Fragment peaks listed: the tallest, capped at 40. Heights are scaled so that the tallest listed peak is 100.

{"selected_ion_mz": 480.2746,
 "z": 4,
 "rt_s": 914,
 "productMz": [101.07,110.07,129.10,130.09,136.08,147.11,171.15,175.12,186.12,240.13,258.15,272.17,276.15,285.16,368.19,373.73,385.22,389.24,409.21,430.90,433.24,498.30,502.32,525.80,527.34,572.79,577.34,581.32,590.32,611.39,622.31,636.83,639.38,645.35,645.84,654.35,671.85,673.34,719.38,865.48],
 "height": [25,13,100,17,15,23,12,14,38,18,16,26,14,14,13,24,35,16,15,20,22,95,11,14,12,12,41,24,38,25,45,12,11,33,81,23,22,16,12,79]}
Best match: KQQLIQEGKPEHLLEK, 99%
Modifications: none
Share of listed intensity explained: 73%
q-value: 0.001
Protein's organism: Akkermansia muciniphila
Observed mass: 1917.069 Da
Residues whose order the peaks leave open: K1-Q3, G8-K9, P10-E11
Peak assignments: 129.10 y1-18, 498.30 b4, 645.84 y11-17(2+), 865.48 y7, 590.32 y10(2+), 186.12 int GK, 385.22 b3, 645.35 y11-18(2+), 101.07 immonium Q, 611.39 b5, 581.32 y10-18(2+), 147.11 y1, 654.35 y11(2+), 433.24 y7(2+), 240.13 b2-17, 130.09 y1-17, 258.15 y2-18, 389.24 y3, 525.80 y9(2+), 276.15 y2, 110.07 immonium H, 368.19 b3-17, 719.38 int PEHLLE, 502.32 y4, 639.38 y5

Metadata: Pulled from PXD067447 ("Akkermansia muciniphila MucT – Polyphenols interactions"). Sample source (organism): Akkermansia muciniphila ATCC BAA-835. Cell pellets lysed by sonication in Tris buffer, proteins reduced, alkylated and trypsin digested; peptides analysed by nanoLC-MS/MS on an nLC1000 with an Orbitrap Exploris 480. Recorded for this sample: strain: MucT (ATCC BAA-835); material: cells; medium: basal medium; treatment: vehicle control; time: 12 h. The digestion used trypsin. The peptide ions were fragmented by HCD; the mass spectrometer was Orbitrap Exploris 480.